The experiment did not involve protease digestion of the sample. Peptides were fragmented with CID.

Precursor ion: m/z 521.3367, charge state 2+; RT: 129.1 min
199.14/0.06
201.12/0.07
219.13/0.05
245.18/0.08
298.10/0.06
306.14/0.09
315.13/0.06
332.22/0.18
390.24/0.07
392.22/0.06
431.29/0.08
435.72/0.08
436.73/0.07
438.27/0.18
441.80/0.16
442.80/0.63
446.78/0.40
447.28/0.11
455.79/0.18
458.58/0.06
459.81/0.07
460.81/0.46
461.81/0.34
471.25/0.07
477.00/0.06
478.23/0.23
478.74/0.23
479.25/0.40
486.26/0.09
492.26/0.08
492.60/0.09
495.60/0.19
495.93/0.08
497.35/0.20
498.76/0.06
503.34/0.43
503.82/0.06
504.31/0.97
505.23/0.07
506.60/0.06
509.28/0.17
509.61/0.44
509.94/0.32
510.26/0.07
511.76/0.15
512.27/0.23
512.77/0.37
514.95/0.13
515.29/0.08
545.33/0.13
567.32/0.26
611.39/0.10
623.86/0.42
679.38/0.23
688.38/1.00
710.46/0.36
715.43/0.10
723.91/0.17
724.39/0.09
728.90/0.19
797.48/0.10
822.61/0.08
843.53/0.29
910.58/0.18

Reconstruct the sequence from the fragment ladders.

The precursor at m/z 521.3367 with charge 2+ has a neutral mass of 1040.659 Da.

y ions: C-terminus first, starting mass water plus a proton (19.018):
y2 245.18: +226.16 = perhaps L/I + L/I
y3 332.22: +87.04 = S
y4 431.29: +99.07 = V
y5 545.33: +114.04 = N
y7 715.43: +170.10 = a gap that may be A + V, or G + L/I (this step gives no order)
y8 843.53: +128.10 = K
How far from the last y ion to MH+? 198.14 = perhaps V + V

b series read N-terminus first; origin at a proton (1.007):
b2 199.14: +198.13 = perhaps V + V
b ion 497.35: +298.21 = an unassigned stretch
b ion 611.39: +114.04 = N
b ion 710.46: +99.07 = V
b ion 797.48: +87.02 = S
b ion 910.58: +113.10 = L/I
Difference between MH+ less water and the last b ion: 113.08 = L/I

These singly charged ions give only part of the sequence: [198.13 Da]K[170.10 Da]NVSLL. Mass does not tell L from I, so L stands for either.

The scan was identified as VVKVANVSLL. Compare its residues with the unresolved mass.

198.13: VV, 198.137 by calculation
170.10: VA, 170.106 by calculation
Calculated mass 1040.659 Da; observed 1040.659 Da.

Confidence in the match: 99%
Interpreted peaks: 446.78: b9-H2O++, 710.46: b7, 843.53: y8, 497.35: b5, 910.58: b9, 455.79: b9++, 332.22: y3, 545.33: y5, 447.28: b9-NH3++, 611.39: b6, 797.48: b8, 715.43: y7, 431.29: y4, 245.18: y2, 390.24: b8-H2O++, 199.14: b2